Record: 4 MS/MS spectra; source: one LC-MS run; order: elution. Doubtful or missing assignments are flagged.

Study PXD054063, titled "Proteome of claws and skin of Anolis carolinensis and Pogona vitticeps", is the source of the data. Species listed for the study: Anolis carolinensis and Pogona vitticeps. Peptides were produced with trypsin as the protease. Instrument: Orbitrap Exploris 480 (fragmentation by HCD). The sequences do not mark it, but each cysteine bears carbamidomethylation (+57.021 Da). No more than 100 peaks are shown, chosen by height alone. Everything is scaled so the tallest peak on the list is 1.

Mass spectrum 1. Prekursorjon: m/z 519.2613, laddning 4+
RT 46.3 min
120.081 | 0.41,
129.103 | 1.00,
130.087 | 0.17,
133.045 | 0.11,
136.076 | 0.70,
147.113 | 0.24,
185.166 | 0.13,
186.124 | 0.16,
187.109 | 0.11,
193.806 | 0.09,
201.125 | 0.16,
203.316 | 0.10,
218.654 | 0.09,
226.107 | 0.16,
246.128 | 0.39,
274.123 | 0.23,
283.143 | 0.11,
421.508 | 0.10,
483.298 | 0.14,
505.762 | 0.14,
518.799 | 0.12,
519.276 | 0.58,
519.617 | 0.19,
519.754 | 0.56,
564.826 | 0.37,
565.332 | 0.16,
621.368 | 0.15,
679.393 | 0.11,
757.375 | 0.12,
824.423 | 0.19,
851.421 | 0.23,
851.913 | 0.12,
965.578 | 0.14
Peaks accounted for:
129.103 → y1-H2O
136.076 → imm(Y)
246.128 → a2
564.826 → y9++
147.113 → y1
851.421 → y14++
274.123 → b2
130.087 → y1-NH3
565.332 → y9++ isotope
186.124 → int GK
621.368 → y10++
965.578 → y8
483.298 → y8++
133.045 → a1
ID: CLVDDDDLYGKQYTIKK
Est. probability: 90%
Elemental formula: C91H144N22O31S | Monoisotopic mass: 2073.0089 Da | Explained intensity: 54% | Neutral mass: 2073.016 Da | Order not fixed by the main ion series: C1-L2, G10-K16

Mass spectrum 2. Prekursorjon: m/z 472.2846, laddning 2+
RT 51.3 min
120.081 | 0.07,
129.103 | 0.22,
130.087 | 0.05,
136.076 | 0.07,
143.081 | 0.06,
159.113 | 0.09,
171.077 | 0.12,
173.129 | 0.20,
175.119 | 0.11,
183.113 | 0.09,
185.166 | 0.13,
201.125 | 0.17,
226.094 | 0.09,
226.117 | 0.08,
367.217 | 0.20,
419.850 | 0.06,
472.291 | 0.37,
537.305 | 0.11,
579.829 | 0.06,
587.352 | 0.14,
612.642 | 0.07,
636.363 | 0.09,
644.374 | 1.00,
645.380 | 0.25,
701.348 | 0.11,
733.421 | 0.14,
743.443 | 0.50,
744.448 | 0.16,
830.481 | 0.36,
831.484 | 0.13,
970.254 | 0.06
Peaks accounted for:
644.374 → y6
743.443 → y7
830.481 → y8
645.380 → y6 isotope
173.129 → a2
201.125 → b2
744.448 → y7 isotope
587.352 → y5
831.484 → y8 isotope
175.119 → y1
183.113 → b2-H2O
ID: LSVGAELVR
Est. probability: 90%
Elemental formula: C41H74N12O13 | Monoisotopic mass: 942.5498 Da | Explained intensity: 58% | Neutral mass: 942.555 Da | Order not fixed by the main ion series: A5-V8

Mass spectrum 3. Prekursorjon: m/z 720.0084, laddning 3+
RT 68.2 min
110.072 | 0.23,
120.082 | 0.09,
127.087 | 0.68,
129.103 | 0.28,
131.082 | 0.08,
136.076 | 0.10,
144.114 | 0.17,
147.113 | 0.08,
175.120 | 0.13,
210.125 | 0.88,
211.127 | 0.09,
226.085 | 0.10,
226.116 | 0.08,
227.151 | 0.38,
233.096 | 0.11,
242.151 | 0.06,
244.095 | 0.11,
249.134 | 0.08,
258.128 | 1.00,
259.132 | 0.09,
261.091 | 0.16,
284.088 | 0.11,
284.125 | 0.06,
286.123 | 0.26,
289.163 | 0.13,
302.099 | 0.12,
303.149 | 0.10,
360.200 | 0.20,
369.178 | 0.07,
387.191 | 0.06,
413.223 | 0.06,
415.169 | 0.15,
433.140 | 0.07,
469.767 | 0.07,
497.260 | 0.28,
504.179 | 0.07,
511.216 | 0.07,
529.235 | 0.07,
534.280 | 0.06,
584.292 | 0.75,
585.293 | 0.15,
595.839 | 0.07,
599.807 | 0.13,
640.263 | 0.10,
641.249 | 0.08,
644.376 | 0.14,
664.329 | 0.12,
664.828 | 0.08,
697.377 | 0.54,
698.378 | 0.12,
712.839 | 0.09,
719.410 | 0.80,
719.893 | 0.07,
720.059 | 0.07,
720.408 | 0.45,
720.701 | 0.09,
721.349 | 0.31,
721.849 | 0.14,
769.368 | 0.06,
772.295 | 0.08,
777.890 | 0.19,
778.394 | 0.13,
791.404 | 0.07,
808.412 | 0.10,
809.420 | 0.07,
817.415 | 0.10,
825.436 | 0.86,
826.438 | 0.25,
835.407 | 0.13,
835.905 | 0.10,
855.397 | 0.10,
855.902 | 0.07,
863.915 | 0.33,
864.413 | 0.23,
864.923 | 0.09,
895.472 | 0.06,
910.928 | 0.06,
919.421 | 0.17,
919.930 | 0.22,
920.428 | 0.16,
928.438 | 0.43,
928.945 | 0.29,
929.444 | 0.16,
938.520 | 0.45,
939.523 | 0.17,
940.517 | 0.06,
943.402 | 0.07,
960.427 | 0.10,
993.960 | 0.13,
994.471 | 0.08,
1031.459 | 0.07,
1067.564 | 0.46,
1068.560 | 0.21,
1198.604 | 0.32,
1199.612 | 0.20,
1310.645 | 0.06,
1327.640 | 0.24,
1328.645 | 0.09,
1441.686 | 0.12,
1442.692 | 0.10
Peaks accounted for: no assignments
ID: no confident match
Neutral mass: 2157.003 Da

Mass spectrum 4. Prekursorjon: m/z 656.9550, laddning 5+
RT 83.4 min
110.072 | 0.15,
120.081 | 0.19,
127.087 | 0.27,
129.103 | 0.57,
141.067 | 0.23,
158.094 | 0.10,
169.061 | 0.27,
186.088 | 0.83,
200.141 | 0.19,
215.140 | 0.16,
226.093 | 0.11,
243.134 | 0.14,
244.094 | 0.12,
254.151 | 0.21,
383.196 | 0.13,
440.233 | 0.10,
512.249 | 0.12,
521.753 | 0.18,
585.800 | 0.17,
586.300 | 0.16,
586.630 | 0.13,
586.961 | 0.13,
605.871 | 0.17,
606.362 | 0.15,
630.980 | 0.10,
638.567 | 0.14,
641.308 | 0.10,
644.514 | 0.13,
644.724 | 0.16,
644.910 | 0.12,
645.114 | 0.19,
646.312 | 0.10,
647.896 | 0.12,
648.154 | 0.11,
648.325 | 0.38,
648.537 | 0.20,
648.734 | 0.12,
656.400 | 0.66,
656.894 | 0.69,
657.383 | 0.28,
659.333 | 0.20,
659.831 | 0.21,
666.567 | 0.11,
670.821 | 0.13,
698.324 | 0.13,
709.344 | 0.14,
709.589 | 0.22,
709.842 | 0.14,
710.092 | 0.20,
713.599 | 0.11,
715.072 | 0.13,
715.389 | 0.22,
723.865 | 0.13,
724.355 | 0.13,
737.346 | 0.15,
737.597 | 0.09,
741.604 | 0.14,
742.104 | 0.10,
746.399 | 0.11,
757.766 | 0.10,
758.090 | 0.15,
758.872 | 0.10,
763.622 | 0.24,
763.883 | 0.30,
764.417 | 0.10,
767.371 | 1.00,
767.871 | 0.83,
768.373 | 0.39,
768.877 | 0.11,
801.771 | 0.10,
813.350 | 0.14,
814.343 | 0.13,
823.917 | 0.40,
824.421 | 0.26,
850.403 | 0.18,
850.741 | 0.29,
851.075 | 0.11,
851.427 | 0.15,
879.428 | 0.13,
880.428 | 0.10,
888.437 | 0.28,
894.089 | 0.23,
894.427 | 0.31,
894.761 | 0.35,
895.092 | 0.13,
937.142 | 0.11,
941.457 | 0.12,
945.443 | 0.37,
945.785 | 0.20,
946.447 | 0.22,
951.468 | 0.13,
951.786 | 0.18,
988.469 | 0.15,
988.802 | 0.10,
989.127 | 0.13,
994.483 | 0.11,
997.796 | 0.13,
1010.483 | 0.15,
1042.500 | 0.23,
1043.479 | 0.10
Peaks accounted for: no assignments
ID: unassigned
Neutral mass: 3279.739 Da